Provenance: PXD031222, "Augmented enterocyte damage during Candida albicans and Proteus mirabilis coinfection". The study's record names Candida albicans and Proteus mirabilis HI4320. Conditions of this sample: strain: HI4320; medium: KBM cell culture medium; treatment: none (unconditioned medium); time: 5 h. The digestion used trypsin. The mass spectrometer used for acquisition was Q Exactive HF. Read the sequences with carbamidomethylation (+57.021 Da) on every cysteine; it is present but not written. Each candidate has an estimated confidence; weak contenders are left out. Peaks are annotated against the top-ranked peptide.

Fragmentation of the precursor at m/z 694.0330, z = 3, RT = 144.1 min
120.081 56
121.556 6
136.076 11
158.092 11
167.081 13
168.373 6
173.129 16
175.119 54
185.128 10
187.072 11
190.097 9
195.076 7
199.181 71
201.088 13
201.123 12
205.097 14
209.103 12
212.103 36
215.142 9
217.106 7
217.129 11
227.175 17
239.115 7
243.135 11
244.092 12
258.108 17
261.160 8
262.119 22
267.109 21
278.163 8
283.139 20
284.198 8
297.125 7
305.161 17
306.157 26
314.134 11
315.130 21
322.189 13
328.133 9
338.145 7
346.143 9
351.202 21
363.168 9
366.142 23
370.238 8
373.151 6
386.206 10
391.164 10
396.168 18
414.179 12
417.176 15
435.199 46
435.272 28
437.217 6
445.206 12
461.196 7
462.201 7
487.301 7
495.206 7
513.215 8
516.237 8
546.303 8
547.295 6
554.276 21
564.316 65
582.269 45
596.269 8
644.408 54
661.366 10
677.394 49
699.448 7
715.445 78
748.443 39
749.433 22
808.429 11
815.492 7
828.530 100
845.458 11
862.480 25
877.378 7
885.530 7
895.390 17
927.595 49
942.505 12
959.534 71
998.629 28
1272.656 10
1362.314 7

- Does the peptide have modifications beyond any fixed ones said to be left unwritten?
  Negative.

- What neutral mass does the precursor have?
  2079.077 Da, obtained as 3 × (m/z − 1.00728).

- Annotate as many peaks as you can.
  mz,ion
120.081,F immonium
158.092,y1-NH3
175.119,y1
199.181,a2
227.175,b2
283.139,internal-PNA
305.161,y2-NH3
306.157,internal-PAH
314.134,internal-PTD
322.189,y2
338.145,internal-AHE
396.168,internal-HEF-H2O
414.179,internal-HEF
435.199,internal-PAHE
435.272,y3
546.303,y4-H2O
547.295,y4-NH3
564.316,y4
582.269,internal-PAHEF
596.269,internal-PTDPNA
661.366,b6
677.394,y5
748.443,y6
808.429,b7
845.458,y7-NH3
862.480,y7
942.505,y8-NH3
959.534,y8
1272.656,y11

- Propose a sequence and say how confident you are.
  LLPAHEFPTDPNAIELFR
Match confidence: 0.99
Apparently also in the isolation window: FGGEAVLAGSIIVR, charge 2, m/z 694.90; its peaks: b2 205.097, b3 262.119, b4 391.164, b5 462.201, y6 644.408, y7 715.445, y8 828.530, y9 927.595